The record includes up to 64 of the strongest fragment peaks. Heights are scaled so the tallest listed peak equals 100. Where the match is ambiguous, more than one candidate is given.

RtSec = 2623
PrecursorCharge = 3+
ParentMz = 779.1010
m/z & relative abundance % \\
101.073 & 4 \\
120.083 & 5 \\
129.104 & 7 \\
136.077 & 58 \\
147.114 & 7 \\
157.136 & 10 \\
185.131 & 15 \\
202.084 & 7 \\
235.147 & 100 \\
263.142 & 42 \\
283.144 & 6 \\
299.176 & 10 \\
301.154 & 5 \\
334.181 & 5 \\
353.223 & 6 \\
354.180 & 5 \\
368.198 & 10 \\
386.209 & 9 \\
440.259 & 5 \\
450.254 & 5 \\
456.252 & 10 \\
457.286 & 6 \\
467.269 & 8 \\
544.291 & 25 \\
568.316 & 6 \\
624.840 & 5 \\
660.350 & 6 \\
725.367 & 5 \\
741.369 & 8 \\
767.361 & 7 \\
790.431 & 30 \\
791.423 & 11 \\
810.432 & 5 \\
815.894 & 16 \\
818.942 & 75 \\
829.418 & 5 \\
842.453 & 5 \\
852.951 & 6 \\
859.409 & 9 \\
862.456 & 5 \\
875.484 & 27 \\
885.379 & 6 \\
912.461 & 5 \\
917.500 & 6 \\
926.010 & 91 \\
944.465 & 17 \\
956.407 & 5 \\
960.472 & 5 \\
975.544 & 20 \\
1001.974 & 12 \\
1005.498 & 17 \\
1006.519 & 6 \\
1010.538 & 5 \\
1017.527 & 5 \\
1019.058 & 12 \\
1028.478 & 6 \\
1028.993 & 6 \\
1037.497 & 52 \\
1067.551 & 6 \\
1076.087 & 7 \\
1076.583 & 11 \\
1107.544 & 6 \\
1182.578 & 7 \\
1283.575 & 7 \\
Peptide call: LANSVTIGPYAHLRPQANLGDK
P(correct): 0.99
Theoretical neutral mass: 2334.2444 Da
Precursor error: +15.7 ppm
Bonds covered: 9 of 21
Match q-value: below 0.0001
Measured neutral mass: 2334.281 Da
Order not shown by the fragments: L1-A2, P9-R14, P15-D21
Matched peaks: 101.073 (imm. Q), 129.104 (y1-H2O), 136.077 (imm. Y), 147.114 (y1), 157.136 (a2), 185.131 (b2), 202.084 (int NS), 299.176 (b3), 301.154 (y3-H2O), 368.198 (b4-H2O), 386.209 (b4), 467.269 (b5-H2O), 568.316 (b6-H2O), 790.431 (y14²⁺), 810.432 (y15-NH3²⁺), 818.942 (y15²⁺), 842.453 (y8), 875.484 (y16²⁺), 917.500 (y17-NH3²⁺), 926.010 (y17²⁺), 975.544 (y18²⁺), 1010.538 (y19-NH3²⁺), 1019.058 (y19²⁺), 1076.087 (y20²⁺), 1076.583 (y20²⁺ M+1)
Probable second peptide in the scan: KANEPANPAINQAYIGPMPPDK/3 at m/z 779.41, with 456.252 (y4), 725.367 (b7), 741.369 (y7), 1017.527 (y9)

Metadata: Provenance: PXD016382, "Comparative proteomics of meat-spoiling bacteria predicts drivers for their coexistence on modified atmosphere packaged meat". Sample conditions: material: bacterial cells; medium: meat simulation medium; time: exponential growth phase. Enzyme used for proteolysis: trypsin. Mass spectrometer: Q Exactive HF-X. Fragmentation method: HCD.